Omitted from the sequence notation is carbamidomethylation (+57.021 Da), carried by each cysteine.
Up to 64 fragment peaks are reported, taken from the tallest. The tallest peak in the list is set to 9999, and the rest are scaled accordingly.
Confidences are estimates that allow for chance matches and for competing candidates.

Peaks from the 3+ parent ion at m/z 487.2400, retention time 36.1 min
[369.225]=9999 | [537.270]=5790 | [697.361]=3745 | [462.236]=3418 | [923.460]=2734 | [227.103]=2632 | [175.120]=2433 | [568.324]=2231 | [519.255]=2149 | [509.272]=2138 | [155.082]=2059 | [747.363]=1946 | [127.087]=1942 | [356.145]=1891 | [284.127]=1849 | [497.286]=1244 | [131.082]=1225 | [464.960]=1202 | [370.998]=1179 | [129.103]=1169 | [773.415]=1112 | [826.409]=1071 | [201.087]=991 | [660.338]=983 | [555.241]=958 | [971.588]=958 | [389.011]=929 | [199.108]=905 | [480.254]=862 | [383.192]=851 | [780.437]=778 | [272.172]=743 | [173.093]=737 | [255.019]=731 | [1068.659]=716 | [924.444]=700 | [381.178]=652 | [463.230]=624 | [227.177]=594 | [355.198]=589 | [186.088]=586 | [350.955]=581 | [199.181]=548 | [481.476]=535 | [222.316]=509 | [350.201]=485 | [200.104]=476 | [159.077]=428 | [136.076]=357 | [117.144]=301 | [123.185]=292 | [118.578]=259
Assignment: GPPEGVPEEAQPPR
Assignment confidence: 90%
Modified residues: none | Formula: C63H98N18O22 | Precursor error: -8.3 ppm | Share of listed intensity explained: 73% | Bond coverage: 10 of 13 | Source protein: B-cell CLL/lymphoma 7 protein family member C (BCL7C, Q8WUZ0) | Species: Homo sapiens | Observed mass: 1458.698 Da | Residues the ladder does not order: G1-P2, P3-E4, G5-V6
Ion assignments:
175.120,y1 +R
272.172,y2 +P
369.225,y3 +P
497.286,y4 +Q
568.324,y5 +A
697.361,y6 +E
826.409,y7 +E
923.460,y8 +P
462.236,y8²⁺
155.082,b2 +GP
381.178,b4 +PE
537.270,b6 +GV
480.254,y4-NH3
519.255,b6-H2O
127.087,a2
509.272,a6
173.093,int. EA-CO
199.108,int. PE-CO
200.104,int. AQ
201.087,int. EA
227.103,int. PE
284.127,int. PEG
356.145,int. PEE
383.192,int. PEGV
555.241,int. PEEAQ

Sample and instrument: Species: Homo sapiens. Fragmentation | HCD.